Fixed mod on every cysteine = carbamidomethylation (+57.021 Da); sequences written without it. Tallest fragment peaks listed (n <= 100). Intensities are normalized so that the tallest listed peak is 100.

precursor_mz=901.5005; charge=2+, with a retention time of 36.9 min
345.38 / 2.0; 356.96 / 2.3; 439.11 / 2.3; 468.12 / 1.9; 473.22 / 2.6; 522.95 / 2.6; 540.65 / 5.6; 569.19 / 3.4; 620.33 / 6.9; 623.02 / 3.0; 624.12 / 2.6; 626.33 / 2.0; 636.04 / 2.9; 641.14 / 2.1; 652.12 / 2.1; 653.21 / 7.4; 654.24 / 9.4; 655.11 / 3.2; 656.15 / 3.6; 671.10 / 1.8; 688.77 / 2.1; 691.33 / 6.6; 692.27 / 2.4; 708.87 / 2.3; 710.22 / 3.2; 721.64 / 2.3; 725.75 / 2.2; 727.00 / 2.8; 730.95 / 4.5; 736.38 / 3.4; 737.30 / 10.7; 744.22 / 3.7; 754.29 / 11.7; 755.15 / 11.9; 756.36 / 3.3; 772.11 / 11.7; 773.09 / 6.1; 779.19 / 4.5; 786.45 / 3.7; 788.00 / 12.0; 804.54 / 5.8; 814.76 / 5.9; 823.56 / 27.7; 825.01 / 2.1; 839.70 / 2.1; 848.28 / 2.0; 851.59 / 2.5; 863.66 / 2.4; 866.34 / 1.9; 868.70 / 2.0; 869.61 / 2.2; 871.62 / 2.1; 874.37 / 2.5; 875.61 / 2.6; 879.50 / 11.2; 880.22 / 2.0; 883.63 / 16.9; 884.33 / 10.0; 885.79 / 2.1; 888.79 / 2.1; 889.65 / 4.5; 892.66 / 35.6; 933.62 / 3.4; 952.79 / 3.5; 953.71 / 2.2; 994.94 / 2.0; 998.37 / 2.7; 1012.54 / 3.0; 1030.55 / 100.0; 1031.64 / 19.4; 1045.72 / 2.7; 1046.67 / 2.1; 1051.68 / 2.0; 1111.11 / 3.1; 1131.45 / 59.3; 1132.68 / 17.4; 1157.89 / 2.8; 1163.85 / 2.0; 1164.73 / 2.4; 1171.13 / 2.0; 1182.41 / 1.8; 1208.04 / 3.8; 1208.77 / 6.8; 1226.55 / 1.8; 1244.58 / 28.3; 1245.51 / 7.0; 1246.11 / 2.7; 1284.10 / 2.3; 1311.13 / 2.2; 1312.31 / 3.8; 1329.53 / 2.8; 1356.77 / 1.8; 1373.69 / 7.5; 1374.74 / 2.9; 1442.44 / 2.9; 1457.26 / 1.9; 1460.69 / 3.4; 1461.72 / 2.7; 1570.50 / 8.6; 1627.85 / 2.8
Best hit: GVANSELTPELAFKLGR
Assignment confidence: 0.99
Not ruled out: none
Formula: C80H132N22O25; Precursor mass error: +7.2 ppm; Explained intensity: 63%; Bonds covered: 12 of 16; Protein's organism: Trichococcus patagoniensis
Assigned peaks: y4 473.22 | y5 620.33 | b7-H2O 653.21 | b7-NH3 654.24 | b7-NH3 13C 655.11 | y6 691.33 | y6 13C 692.27 | b8-H2O 754.29 | b8-NH3 755.15 | b8 772.11 | b8 13C 773.09 | y14++ 788.00 | y7 804.54 | y15++ 823.56 | precursor-H2O++ 892.66 | b10 998.37 | y9-H2O 1012.54 | y9 1030.55 | y9 13C 1031.64 | y10 1131.45 | b12 1182.41 | y11-H2O 1226.55 | y11 1244.58 | y11 13C 1245.51 | b13 1329.53 | y12 1373.69 | y12 13C 1374.74 | y13 1460.69 | y13 13C 1461.72 | b15 1570.50

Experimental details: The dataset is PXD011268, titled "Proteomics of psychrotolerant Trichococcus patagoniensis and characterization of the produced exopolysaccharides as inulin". The sample was prepared from Trichococcus patagoniensis. Experimental condition: strain: DSM 18806T; material: cells; treatment: growth at 0 °C; extract: French press lysate, in-gel tryptic digest; fraction: gel slice b. Digestion enzyme: trypsin. Fragmentation by CID; spectra measured on LTQ Orbitrap. MS2 resolution: low (0.5 m/z tolerance).